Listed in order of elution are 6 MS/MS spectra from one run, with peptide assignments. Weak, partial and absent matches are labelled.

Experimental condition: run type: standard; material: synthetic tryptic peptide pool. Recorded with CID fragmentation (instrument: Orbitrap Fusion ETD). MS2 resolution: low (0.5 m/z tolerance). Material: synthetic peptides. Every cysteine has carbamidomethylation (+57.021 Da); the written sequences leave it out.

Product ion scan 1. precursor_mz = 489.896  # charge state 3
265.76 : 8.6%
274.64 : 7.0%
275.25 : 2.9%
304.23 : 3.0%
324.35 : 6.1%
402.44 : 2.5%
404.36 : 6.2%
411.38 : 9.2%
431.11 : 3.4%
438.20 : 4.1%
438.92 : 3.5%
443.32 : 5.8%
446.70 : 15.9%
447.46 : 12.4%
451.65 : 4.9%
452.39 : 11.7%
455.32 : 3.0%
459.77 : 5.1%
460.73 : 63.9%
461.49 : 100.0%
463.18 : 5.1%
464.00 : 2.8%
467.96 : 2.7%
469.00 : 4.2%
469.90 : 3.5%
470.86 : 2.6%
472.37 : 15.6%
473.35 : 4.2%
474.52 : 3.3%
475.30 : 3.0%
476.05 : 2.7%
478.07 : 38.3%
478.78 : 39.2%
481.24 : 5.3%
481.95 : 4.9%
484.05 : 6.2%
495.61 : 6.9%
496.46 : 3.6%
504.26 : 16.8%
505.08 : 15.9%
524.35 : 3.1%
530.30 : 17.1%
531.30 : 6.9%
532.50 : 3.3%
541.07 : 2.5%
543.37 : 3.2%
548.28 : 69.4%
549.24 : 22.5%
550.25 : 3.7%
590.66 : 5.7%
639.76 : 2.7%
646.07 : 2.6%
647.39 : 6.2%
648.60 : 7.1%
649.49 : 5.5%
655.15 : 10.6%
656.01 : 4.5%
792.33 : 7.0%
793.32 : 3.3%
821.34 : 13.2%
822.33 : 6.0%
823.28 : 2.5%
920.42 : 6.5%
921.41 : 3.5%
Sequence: KMQM[+15.9949]DGNVSGTQR, medium / KM[+15.9949]QMDGNVSGTQR, very low
Measured neutral mass: 1466.666 Da
Assigned peaks for the leading candidate:
- y5, 548.28
- b8++, 460.73
- y5 iso1, 549.24
- y5-H2O, 530.30
- b9++, 504.26
- b7, 821.34
- b7++, 411.38
- b8, 920.42
- b7 iso1, 822.33
- b8 iso1, 921.41

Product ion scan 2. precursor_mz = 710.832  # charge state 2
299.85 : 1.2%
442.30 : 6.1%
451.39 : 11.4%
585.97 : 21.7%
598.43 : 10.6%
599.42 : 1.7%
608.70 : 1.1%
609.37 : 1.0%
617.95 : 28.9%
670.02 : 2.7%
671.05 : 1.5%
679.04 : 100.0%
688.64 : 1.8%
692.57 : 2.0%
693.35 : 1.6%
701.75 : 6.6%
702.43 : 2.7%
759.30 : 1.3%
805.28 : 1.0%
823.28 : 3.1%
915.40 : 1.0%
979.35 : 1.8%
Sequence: ADAM[+15.9949]DTSDRPGLR, fairly high
PTMs: oxidation on M4; Backbone bonds with an ion: 4 of 12; Measured neutral mass: 1419.649 Da
Assigned peaks:
- y11++, 617.95
- y8++, 451.39
- y5, 598.43
- precursor-H2O++, 701.75
- y4, 442.30
- b8, 823.28
- b9, 979.35
- y5 iso1, 599.42

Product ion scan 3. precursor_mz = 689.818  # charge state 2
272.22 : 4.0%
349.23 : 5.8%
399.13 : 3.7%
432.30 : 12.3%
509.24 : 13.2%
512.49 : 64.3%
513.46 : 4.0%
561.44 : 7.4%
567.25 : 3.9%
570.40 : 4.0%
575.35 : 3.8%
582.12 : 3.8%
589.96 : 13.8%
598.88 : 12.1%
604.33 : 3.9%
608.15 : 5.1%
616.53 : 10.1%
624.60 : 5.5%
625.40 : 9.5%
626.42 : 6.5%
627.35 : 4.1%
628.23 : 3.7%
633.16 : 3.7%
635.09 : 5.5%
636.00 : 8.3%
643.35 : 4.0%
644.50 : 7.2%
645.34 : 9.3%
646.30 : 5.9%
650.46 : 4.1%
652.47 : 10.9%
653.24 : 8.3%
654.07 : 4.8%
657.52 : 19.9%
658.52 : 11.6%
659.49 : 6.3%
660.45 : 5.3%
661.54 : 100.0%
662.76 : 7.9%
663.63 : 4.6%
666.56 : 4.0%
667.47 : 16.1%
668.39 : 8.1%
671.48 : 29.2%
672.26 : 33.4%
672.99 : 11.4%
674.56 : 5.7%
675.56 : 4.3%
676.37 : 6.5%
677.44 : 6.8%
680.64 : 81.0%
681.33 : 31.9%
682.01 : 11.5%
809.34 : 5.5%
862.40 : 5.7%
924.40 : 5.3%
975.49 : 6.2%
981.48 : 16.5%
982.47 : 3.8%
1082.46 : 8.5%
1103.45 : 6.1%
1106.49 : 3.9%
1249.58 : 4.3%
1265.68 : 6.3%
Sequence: EEESDAGSSVGRR, low
Measured neutral mass: 1377.621 Da
Assigned peaks:
- y6, 661.54
- precursor-H2O++, 680.64
- y12-H2O++, 616.53
- y12++, 625.40
- y6-NH3, 644.50
- y12, 1249.58

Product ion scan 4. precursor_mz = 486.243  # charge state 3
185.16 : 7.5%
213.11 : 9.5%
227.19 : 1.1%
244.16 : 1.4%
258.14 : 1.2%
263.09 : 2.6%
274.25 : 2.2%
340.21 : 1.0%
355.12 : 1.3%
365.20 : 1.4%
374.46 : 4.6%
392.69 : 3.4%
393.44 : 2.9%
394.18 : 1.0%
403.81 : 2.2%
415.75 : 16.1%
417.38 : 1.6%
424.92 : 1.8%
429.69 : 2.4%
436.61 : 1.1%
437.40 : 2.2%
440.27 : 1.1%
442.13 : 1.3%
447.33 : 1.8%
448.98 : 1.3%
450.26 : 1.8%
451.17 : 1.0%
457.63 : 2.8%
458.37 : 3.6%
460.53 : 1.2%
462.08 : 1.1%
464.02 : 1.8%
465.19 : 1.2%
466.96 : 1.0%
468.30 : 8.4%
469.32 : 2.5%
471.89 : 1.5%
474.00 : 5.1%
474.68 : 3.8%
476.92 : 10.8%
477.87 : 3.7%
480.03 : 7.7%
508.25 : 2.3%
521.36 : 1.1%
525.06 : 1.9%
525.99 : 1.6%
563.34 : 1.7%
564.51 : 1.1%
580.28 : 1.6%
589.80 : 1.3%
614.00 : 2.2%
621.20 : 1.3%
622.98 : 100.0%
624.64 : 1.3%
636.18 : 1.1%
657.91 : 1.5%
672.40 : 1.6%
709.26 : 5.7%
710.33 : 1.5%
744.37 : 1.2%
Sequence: MAAAAAQGGGGGEPRR, low
Measured neutral mass: 1455.707 Da
Assigned peaks:
- b5, 415.75
- y10-H2O++ or y10-NH3++, 476.92
- y5, 614.00

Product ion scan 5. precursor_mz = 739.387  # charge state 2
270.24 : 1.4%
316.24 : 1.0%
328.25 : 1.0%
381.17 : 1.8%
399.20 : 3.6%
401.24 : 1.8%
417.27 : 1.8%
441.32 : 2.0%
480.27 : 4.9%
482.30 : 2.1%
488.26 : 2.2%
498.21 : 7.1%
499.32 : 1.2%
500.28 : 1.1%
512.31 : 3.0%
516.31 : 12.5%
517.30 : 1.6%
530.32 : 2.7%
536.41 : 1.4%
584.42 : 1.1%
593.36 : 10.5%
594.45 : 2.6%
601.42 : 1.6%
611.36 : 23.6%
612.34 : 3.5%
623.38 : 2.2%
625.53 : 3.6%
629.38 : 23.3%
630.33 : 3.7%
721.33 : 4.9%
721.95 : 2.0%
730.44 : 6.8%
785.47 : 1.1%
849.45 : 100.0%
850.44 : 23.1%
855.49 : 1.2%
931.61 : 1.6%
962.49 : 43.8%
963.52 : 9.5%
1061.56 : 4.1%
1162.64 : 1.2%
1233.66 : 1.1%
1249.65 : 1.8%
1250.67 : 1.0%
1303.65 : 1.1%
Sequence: VESTVIPESTIM[+15.9949]R, high
PTMs: oxidation on M12; Backbone bonds with an ion: 6 of 12; Measured neutral mass: 1476.759 Da
Assigned peaks:
- y7, 849.45
- y8, 962.49
- b6-H2O, 611.36
- b6, 629.38
- y7 iso1, 850.44
- b5, 516.31
- y8 iso1, 963.52
- b5-H2O, 498.21
- precursor-H2O++, 730.44
- y9, 1061.56
- b6 iso1, 630.33
- b4-H2O, 399.20
- y11++, 625.53
- b6-H2O iso1, 612.34
- a5, 488.26
- y5, 623.38
- b5 iso1, 517.30
- b8, 855.49
- b5-H2O iso1, 499.32
- b12, 1303.65

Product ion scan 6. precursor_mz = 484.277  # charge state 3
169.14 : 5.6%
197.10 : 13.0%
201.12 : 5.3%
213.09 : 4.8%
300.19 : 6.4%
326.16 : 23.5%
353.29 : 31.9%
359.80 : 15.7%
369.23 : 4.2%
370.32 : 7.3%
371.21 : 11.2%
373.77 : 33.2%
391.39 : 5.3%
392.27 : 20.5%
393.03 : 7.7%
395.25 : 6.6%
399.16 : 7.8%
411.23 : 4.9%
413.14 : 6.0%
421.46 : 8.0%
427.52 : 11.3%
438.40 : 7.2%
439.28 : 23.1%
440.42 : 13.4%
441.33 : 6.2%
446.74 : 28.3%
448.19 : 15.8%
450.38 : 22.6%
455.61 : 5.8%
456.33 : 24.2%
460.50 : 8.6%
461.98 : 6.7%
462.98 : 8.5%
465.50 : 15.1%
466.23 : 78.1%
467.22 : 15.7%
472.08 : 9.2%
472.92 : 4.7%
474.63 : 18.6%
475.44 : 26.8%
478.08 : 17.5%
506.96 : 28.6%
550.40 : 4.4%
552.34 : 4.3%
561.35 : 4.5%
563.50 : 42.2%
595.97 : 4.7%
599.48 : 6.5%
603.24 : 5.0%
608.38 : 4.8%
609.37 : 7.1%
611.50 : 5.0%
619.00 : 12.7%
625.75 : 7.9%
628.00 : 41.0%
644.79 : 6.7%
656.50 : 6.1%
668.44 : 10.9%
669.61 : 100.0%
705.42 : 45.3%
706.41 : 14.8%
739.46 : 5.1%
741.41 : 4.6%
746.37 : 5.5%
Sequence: LSGPLISDFFAKR, fairly high
PTMs: none; Backbone bonds with an ion: 3 of 12; Measured neutral mass: 1449.809 Da
Assigned peaks:
- y12++, 669.61
- b9++, 466.23
- y12+++, 446.74
- y6++ or b8++, 392.27
- y5 or b7, 668.44
- b2, 201.12